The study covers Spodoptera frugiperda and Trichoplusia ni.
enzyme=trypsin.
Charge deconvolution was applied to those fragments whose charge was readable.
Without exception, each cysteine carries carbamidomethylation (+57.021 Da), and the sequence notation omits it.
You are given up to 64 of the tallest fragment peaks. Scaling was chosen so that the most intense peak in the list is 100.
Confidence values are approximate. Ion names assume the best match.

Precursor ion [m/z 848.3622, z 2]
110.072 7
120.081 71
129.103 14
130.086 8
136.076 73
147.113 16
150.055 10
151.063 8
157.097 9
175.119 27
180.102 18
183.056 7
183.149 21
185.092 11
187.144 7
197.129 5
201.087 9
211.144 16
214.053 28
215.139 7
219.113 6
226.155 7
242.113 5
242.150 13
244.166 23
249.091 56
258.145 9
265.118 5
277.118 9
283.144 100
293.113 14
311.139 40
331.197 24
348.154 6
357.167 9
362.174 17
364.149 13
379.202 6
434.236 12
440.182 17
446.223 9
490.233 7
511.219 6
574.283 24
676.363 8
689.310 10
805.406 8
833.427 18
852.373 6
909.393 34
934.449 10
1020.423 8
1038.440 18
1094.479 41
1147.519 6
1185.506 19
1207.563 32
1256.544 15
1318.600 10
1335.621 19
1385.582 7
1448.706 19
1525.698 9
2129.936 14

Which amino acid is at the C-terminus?
K, lysine.

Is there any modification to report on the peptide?
None.

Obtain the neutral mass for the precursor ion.
1694.710 Da; that is (m/z − 1.00728) times 2.

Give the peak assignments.
- 147.113: y1 +K
- 244.166: y2 +P
- 331.197: y3 +S
- 446.223: y4 +D
- 574.283: y6 +GA
- 689.310: y7 +D
- 852.373: y8 +Y
- 909.393: y9 +G
- 1038.440: y10 +E
- 1185.506: y11 +F
- 1256.544: y12 +A
- 1385.582: y13 +E
- 311.139: b2 +FY
- 440.182: b3 +E
- 511.219: b4 +A
- 129.103: y1-H2O
- 130.086: y1-NH3
- 226.155: y2-H2O
- 1020.423: y10-H2O
- 283.144: a2
- 157.097: int SP-CO
- 185.092: int SP
- 201.087: int EA
- 219.113: int AF
- 265.118: int YE-CO
- 277.118: int FE
- 293.113: int YE
- 348.154: int EAF
- 364.149: int YEA
- 120.081: F immonium
- 136.076: Y immonium

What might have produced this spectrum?
#1 FYEAFEGYDGADSPK 99%

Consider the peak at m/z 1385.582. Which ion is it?
Peak at m/z 1385.582, assigned y13: the last 13 residues (EAFEGYDGADSPK), charge 1+.

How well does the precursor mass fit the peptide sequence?
Against the calculated m/z of 848.3623, the error is -0.1 ppm.

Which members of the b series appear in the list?
b2, b3 and b4.